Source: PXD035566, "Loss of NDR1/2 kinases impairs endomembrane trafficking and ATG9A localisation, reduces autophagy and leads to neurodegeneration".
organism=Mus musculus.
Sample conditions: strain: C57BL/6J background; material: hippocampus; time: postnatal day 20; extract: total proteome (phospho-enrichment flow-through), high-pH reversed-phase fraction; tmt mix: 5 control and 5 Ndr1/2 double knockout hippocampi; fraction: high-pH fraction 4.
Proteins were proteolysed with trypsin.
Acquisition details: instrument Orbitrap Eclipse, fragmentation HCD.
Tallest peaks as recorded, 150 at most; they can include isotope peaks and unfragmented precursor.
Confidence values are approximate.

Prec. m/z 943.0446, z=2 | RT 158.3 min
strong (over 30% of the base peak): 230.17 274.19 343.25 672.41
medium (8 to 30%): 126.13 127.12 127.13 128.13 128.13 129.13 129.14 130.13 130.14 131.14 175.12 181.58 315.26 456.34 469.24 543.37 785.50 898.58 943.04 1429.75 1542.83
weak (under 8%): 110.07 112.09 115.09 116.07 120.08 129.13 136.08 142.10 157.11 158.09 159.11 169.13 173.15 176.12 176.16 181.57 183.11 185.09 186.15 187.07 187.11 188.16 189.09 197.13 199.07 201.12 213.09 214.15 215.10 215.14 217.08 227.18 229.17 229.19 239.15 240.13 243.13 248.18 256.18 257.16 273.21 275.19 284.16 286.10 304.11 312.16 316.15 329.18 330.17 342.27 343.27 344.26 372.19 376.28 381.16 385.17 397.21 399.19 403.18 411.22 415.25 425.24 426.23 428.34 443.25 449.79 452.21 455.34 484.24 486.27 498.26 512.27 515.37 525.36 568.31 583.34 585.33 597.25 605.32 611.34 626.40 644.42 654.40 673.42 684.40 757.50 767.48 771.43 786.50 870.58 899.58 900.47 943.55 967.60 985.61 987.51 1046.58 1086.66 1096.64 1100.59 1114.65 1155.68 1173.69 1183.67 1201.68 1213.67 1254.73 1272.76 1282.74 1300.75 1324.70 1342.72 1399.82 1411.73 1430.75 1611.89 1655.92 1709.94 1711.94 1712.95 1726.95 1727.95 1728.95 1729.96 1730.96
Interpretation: [TMT6plex]-LISEILSESVVPDVR (confidence 0.99)
Mods: a TMT 6/10/11-plex tag on the N-terminus
Formula: C81[13C]4H146N19[15N]O27
Matched intensity: 87%
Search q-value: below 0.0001
Taxon: Mus musculus
Neutral mass: 1884.075 Da
Order taken from the database: P12-D13
Peak annotations: 175.12 is y1, 274.19 is y2, 486.27 is y4, 585.33 is y5, 684.40 is y6, 771.43 is y7, 900.47 is y8, 987.51 is y9, 1100.59 is y10, 1213.67 is y11, 1342.72 is y12, 1429.75 is y13, 1542.83 is y14, 343.25 is b1, 456.34 is b2, 543.37 is b3, 672.41 is b4, 785.50 is b5, 898.58 is b6, 985.61 is b7, 1114.65 is b8, 1201.68 is b9, 1300.75 is b10, 1399.82 is b11, 1611.89 is b13, 157.11 is y1-H2O, 158.09 is y1-NH3, 256.18 is y2-H2O, 257.16 is y2-NH3, 372.19 is y3-NH3, 469.24 is y4-NH3, 568.31 is y5-NH3, 1324.70 is y12-H2O, 1411.73 is y13-H2O, 525.36 is b3-H2O, 654.40 is b4-H2O, 767.48 is b5-H2O, 967.60 is b7-H2O, 1096.64 is b8-H2O, 1183.67 is b9-H2O, 1282.74 is b10-H2O, 315.26 is a1, 428.34 is a2, 515.37 is a3, 644.42 is a4, 757.50 is a5, 870.58 is a6, 1086.66 is a8, 1173.69 is a9, 1272.76 is a10, 943.04 is p^2+, 159.11 is internal SV-CO, 169.13 is internal VP-CO, 183.11 is internal IS-H2O, 185.09 is internal PD-CO, 187.11 is internal SV, 189.09 is internal SE-CO, 197.13 is internal VP, 199.07 is internal SE-H2O, 201.12 is internal IS, 213.09 is internal PD, 215.10 is internal DV, 215.14 is internal EI-CO, 217.08 is internal SE, 227.18 is internal IL, 243.13 is internal EI, 286.10 is internal SES-H2O, 304.11 is internal SES, 312.16 is internal VPD, 316.15 is internal ESV, 330.17 is internal ISE, 403.18 is internal SESV, 411.22 is internal VVPD, 443.25 is internal ISEI, 112.09 is R-NH3 immonium, 230.17 is cleaved tag, 126.13 is reporter, 127.12 is reporter, 127.13 is reporter, 128.13 is reporter, 128.13 is reporter, 129.13 is reporter, 129.13 is reporter, 129.14 is reporter, 130.13 is reporter, 130.14 is reporter, 131.14 is reporter, 176.12 is y1 M+1, 275.19 is y2 M+1, 344.26 is b1 M+1, 673.42 is b4 M+1, 786.50 is b5 M+1, 899.58 is b6 M+1, 943.55 is p^2+ M+1, 1430.75 is y13 M+1